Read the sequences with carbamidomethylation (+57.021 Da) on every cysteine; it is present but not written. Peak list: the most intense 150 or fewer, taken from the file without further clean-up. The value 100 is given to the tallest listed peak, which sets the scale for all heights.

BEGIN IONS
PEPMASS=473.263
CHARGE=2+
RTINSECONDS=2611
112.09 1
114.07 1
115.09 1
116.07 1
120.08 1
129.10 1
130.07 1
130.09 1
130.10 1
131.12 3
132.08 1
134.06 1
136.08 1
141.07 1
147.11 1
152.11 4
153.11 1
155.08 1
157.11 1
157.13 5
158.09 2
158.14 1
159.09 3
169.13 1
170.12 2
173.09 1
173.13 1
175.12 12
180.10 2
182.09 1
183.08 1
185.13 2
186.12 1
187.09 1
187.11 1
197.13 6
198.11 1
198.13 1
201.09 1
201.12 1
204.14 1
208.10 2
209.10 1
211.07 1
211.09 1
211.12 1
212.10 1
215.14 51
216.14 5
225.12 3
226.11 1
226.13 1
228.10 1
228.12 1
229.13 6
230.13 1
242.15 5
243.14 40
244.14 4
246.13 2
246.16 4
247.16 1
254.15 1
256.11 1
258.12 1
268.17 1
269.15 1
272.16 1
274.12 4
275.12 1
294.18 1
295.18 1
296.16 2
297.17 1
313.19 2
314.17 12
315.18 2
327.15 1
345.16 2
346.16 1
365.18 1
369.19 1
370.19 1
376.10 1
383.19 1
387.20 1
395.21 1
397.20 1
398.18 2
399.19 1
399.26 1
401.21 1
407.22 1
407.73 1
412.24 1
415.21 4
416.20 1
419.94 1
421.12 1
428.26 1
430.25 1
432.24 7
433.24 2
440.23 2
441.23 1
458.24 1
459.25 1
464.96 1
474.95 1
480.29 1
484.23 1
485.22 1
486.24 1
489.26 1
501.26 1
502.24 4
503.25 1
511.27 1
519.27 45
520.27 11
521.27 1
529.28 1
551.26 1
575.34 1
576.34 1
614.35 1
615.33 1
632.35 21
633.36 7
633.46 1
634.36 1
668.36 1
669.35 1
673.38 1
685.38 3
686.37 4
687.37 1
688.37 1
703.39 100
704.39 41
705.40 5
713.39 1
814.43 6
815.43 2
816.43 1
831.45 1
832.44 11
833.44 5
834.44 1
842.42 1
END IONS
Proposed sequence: LQ[Deamidated]AISWAR
Certainty: firm, 99%
Lower-ranked matches: -
Chemical formula: C43H68N12O12 | Bonds covered: 7 of 7 | Observed mass: 944.511 Da
Ions assigned:
R-NH3 immonium: 112.09
y1-H2O: 157.11
int. AI-CO: 157.13
y1-NH3: 158.09
int. AI-CO isotope: 158.14
W immonium: 159.09
int. Q[Deamidated]A-CO: 173.09
int. IS-CO: 173.13
y1: 175.12
int. AI: 185.13
int. Q[Deamidated]A: 201.09
int. IS: 201.12
a2: 215.14
a2 isotope: 216.14
b2-H2O: 225.12
b2-NH3: 226.11
b2-H2O isotope: 226.13
y2-NH3: 229.13
int. WA-CO: 230.13
b2: 243.14
b2 isotope: 244.14
int. SW-CO: 246.13
y2: 246.16
y2 isotope: 247.16
int. AIS-H2O: 254.15
int. SW-H2O: 256.11
int. WA: 258.12
int. AIS: 272.16
int. SW: 274.12
int. SW isotope: 275.12
b3-H2O: 296.16
b3-H2O isotope: 297.17
b3: 314.17
b3 isotope: 315.18
int. SWA-H2O: 327.15
int. SWA: 345.16
int. SWA isotope: 346.16
int. ISW-H2O: 369.19
int. ISW: 387.20
int. Q[Deamidated]AIS: 401.21
y3-NH3: 415.21
y3: 432.24
y3 isotope: 433.24
int. AISW: 458.24
int. AISW isotope: 459.25
y4-H2O: 501.26
y4-NH3: 502.24
y4-NH3 isotope: 503.25
y4: 519.27
y4 isotope: 520.27
y4 2nd isotope: 521.27
y5-H2O: 614.35
y5-NH3: 615.33
y5: 632.35
y5 isotope: 633.36
y5 2nd isotope: 634.36
y6-H2O: 685.38
y6-NH3: 686.37
y6-NH3 isotope: 687.37
y6: 703.39
y6 isotope: 704.39
y6 2nd isotope: 705.40
y7-H2O: 814.43
y7-H2O isotope: 815.43
y7-H2O 2nd isotope: 816.43
y7: 832.44
y7 isotope: 833.44
y7 2nd isotope: 834.44

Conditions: The sample analysed here came from Homo sapiens. The proteins underwent trypsin digestion. These are HCD spectra.